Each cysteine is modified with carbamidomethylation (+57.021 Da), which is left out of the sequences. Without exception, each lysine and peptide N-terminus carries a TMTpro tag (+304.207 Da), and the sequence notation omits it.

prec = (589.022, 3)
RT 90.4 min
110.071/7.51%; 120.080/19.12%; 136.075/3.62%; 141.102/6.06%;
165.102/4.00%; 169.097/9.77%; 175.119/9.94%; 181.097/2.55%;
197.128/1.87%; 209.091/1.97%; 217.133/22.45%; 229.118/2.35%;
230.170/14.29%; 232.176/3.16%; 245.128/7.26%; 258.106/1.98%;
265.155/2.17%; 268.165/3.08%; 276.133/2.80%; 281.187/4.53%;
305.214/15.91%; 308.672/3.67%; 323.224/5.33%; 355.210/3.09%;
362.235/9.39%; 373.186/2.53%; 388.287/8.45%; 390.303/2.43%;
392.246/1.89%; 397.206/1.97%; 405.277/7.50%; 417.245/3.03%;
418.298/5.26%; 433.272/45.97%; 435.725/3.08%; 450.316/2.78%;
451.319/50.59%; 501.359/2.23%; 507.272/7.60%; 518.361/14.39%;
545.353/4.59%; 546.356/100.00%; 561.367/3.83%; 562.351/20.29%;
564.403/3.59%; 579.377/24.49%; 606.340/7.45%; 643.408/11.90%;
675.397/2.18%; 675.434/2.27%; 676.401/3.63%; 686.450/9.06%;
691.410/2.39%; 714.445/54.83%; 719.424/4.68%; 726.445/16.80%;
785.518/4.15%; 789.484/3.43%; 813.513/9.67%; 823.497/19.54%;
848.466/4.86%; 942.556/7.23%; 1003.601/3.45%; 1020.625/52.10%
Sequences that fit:
#1 GALPAVEPFQK: 99%
Formula: C70[13C]14H135N15[15N]4O21; Calculated monoisotopic mass: 1764.0431 Da; Explained intensity: 72%; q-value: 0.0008; Source protein: DNA-directed RNA polymerases I and III subunit RPAC2 (Polr1d, P97304); Protein's organism: Mus musculus
Peak annotations: 120.08 immonium F, 141.10 internal-PA-CO, 169.10 internal-PA, 217.13 internal-PF-CO, 229.12 internal-VE, 245.13 internal-PF, 268.17 internal-PAV, 276.13 internal-FQ, 305.21 tag ion, 355.21 y3-NH3 2+, 362.24 b1, 373.19 internal-PFQ, 397.21 internal-PAVE, 405.28 a2, 433.27 b2, 451.32 y1, 518.36 a3, 546.36 b3, 561.37 y2-H2O, 562.35 y2-NH3, 579.38 y2, 643.41 b4, 686.45 a5, 714.45 b5, 726.45 y3, 785.52 a6, 813.51 b6, 823.50 y4, 942.56 b7

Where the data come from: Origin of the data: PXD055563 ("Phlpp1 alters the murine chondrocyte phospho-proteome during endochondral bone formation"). Taxon: Mus musculus. Digestion: trypsin. Instrument used: Orbitrap Fusion Lumos.